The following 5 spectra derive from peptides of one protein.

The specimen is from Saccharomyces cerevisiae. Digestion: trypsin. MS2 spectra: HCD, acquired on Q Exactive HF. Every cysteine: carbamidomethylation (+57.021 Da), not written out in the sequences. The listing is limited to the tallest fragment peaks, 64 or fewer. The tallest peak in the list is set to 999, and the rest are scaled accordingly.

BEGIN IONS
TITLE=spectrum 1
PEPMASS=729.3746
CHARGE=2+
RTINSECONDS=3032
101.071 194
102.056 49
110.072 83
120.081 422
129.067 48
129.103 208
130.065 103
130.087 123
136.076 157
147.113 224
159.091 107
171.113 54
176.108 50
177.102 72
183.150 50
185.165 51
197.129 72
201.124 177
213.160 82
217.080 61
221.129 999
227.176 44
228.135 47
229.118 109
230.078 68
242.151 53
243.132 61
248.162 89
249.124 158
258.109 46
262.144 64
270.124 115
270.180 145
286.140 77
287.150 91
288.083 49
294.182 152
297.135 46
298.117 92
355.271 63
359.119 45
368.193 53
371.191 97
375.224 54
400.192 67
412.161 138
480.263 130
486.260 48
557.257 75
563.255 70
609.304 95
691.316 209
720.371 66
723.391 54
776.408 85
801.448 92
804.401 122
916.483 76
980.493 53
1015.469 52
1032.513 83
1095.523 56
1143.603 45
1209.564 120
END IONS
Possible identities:
#1 QWNLDGLQQLDK | 99%
Peak assignments: 101.071 a1 | 129.103 y1-H2O | 130.087 y1-NH3 | 147.113 y1 | 159.091 Imm-W | 286.140 int(LDG) | 287.150 a2 | 297.135 b2-H2O | 298.117 b2-NH3 | 375.224 y3 | 412.161 b3-NH3 | 486.260 y4-NH3 | 720.371 precursor-H2O++ | 801.448 y7 | 916.483 y8 | 1143.603 y10

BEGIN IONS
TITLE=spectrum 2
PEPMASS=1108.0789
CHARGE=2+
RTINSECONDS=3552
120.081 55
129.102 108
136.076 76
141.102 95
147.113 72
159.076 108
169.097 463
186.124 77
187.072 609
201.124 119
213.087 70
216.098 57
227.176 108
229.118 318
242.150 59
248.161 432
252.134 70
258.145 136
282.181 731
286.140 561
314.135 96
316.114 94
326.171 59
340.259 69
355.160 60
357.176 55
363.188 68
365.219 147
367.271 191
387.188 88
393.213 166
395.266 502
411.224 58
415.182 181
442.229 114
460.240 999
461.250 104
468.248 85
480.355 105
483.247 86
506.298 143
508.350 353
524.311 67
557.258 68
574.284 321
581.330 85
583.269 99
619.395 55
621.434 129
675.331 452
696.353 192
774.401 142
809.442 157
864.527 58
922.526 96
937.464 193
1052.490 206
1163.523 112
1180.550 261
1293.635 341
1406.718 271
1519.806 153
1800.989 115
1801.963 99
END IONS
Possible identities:
#1 GEVEPALLLLQDYVTNPDTK | 99%
Peak assignments: 129.102 y1-H2O | 136.076 Imm-Y | 141.102 int(PA-CO) | 147.113 y1 | 159.076 a2 | 169.097 int(PA) | 187.072 b2 | 201.124 int(VT) | 213.087 int(PD) | 216.098 int(TN) | 227.176 int(LL) | 229.118 int(EV) | 242.150 int(LQ) | 248.161 y2 | 258.145 a3 | 282.181 int(PAL) | 286.140 b3 | 314.135 int(PDT) | 326.171 int(VEP) | 340.259 int(LLL) | 357.176 int(LQD) | 363.188 y3 | 387.188 a4 | 395.266 int(PALL) | 411.224 int(EPAL) | 415.182 b4 | 442.229 y4-H2O | 460.240 y4 | 508.350 int(PALLL) | 557.258 y5-NH3 | 574.284 y5 | 583.269 b6 | 621.434 int(PALLLL) | 675.331 y6 | 696.353 b7 | 774.401 y7 | 809.442 b8 | 922.526 b9 | 937.464 y8 | 1052.490 y9 | 1163.523 y10-NH3 | 1180.550 y10 | 1293.635 y11 | 1406.718 y12 | 1519.806 y13 | 1800.989 y16

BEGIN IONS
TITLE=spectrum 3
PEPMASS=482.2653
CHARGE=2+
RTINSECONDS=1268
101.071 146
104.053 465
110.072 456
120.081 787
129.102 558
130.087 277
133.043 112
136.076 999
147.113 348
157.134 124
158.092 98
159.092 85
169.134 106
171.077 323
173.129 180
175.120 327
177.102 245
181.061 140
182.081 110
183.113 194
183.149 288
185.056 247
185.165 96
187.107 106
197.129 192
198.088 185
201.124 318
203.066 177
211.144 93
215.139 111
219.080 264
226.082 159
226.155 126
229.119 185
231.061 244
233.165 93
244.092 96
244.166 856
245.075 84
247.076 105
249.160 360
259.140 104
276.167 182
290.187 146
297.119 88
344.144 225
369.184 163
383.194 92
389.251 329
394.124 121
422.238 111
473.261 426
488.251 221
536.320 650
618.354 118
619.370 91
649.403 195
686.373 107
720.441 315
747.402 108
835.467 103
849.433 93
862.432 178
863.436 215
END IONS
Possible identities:
#1 QDALFITR | 99%
Peak assignments: 101.071 a1 | 120.081 Imm-F | 158.092 y1-NH3 | 175.120 y1 | 226.082 b2-H2O | 244.092 b2 | 259.140 y2-NH3 | 276.167 y2 | 297.119 b3-H2O | 389.251 y3 | 473.261 precursor-H2O++ | 536.320 y4 | 649.403 y5 | 720.441 y6 | 835.467 y7

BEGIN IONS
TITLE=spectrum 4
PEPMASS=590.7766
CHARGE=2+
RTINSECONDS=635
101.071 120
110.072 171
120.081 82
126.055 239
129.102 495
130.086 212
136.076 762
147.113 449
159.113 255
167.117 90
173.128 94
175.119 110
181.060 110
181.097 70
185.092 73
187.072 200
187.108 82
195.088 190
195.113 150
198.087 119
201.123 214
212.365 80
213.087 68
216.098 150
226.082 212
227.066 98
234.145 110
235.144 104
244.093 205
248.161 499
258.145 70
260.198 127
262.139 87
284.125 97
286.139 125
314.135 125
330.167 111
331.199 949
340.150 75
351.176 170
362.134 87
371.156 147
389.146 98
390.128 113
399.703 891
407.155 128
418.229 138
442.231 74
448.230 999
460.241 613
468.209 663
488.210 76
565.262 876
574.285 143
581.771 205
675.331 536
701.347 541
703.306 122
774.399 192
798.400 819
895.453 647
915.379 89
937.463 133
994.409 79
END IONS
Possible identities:
#1 QDYVTNPDTK | 99%
Peak assignments: 101.071 a1 | 129.102 y1-H2O | 130.086 y1-NH3 | 136.076 Imm-Y | 147.113 y1 | 216.098 a2 | 226.082 b2-H2O | 227.066 b2-NH3 | 244.093 b2 | 248.161 y2 | 314.135 int(PDT) | 389.146 b3-H2O | 390.128 b3-NH3 | 407.155 b3 | 442.231 y4-H2O | 460.241 y4 | 488.210 b4-H2O | 574.285 y5 | 581.771 precursor-H2O++ | 675.331 y6 | 703.306 b6-H2O | 774.399 y7 | 915.379 b8-H2O | 937.463 y8

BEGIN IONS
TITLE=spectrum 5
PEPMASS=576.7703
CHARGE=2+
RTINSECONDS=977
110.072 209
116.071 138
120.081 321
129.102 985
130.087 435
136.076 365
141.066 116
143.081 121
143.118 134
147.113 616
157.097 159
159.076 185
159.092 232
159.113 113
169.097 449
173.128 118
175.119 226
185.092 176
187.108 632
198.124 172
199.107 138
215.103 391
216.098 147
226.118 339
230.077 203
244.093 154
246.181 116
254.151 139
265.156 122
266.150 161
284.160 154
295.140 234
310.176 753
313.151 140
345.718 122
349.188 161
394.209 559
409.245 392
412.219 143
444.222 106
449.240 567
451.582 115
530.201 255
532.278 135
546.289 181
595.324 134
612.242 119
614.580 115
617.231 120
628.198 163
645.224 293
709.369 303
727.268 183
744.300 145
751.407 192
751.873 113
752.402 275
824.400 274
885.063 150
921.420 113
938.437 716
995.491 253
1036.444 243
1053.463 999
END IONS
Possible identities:
#1 VDNDNWVYK | 99%
Peak assignments: 129.102 y1-H2O | 130.087 y1-NH3 | 136.076 Imm-Y | 147.113 y1 | 159.092 Imm-W | 187.108 a2 | 215.103 b2 | 230.077 int(DN) | 310.176 y2 | 409.245 y3 | 530.201 int(NDNW) | 595.324 y4 | 709.369 y5 | 727.268 b6-NH3 | 744.300 b6 | 824.400 y6 | 938.437 y7 | 1036.444 y8-NH3 | 1053.463 y8

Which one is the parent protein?
26S proteasome regulatory subunit RPN1 (RPN1, P38764).

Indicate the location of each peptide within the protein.
VDNDNWVYK (401-409), QWNLDGLQQLDK (427-438), GEVEPALLLLQDYVTNPDTK (465-484), QDYVTNPDTK (475-484), QDALFITR (842-849).

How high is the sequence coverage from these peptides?
Of the 993 residues in the protein, the peptides cover 49, or 5%.